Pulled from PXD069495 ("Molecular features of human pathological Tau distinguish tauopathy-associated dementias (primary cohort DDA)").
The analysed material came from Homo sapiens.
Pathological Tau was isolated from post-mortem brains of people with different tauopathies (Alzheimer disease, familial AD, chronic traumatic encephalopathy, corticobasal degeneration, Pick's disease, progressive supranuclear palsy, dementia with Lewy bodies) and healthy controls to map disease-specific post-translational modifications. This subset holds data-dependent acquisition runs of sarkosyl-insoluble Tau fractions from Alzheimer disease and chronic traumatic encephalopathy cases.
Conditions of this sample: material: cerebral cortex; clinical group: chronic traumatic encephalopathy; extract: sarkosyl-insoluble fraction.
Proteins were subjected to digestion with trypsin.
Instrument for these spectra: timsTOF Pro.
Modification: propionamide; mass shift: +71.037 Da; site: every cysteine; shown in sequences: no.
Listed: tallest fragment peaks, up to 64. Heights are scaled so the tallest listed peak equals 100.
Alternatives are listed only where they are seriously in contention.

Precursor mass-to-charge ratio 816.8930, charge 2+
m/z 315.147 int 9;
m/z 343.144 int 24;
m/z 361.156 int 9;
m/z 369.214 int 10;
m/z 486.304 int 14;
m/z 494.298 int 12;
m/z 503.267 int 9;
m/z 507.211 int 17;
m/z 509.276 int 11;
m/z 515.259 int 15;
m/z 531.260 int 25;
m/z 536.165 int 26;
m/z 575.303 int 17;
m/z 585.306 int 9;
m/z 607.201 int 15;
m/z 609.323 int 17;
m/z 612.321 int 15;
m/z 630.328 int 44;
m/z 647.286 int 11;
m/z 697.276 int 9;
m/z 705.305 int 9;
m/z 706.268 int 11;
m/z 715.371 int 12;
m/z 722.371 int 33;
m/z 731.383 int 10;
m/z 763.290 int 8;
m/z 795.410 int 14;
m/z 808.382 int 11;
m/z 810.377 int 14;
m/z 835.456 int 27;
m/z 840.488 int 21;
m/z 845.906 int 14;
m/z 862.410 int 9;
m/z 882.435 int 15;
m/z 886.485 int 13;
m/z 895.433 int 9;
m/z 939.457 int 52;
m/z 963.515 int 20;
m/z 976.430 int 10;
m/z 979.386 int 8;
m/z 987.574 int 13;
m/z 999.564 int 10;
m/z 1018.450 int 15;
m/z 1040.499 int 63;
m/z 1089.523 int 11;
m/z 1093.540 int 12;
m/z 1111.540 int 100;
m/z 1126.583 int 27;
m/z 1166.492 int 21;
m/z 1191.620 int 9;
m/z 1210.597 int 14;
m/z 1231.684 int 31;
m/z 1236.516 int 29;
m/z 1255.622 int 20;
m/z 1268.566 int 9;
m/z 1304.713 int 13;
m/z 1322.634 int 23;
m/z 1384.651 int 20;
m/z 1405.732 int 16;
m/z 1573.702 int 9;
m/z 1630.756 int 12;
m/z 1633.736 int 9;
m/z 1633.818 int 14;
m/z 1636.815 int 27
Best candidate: FTEEYQLFEELGK - 0.99
Modifications: none; Calculated mass: 1631.7719 Da; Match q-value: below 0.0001; Protein: Calcium/calmodulin-dependent protein kinase type II subunit alpha (CAMK2A, Q9UQM7); Organism: Homo sapiens; Neutral mass: 1631.771 Da; Residues whose order the peaks leave open: F1-T2, E9-K13
Explained peaks: 507.211 b4, 575.303 y5, 722.371 y6, 808.382 parent-17^2+, 835.456 y7, 963.515 y8, 1126.583 y9, 1255.622 y10, 1384.651 y11